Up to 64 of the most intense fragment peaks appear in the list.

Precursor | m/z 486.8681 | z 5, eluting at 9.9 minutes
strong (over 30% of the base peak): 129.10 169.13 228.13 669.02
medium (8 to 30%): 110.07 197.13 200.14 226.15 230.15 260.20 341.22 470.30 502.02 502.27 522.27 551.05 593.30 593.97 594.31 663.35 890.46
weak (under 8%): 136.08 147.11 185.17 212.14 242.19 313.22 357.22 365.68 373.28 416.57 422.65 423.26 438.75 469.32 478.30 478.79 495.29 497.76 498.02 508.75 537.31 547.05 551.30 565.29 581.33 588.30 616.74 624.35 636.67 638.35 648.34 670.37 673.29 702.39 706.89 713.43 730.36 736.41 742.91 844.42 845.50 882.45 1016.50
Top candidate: TKPVPKPRPHYITANHASYPR
Estimated probability: 0.90
Precursor error: -1.6 ppm
Explained intensity: 32%
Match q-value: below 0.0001
Observed mass: 2429.304 Da
Stretches of unproven order: T1-K2, P3-V4, P7-Y11, T13-N15, S18-R21
Matched peaks: 669.02 = y17 3+, 594.31 = y15 3+ isotope, 522.27 = y4, 593.97 = y15 3+, 110.07 = H immonium, 593.30 = y5, 890.46 = y15 2+, 230.15 = b2, 508.75 = y9 2+, 365.68 = y6 2+, 212.14 = b2-H2O, 136.08 = Y immonium, 730.36 = y6, 636.67 = y16 3+, 565.29 = y10 2+, 1016.50 = y9, 713.43 = PKPRPH internal

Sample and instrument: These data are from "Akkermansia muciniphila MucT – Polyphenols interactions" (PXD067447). Sample source (organism): Akkermansia muciniphila ATCC BAA-835. The sample: strain: MucT (ATCC BAA-835); material: cells; medium: basal medium; treatment: vehicle control; time: 21 h. The protease here was trypsin. The spectra come from Orbitrap Exploris 480, and fragmentation was by HCD.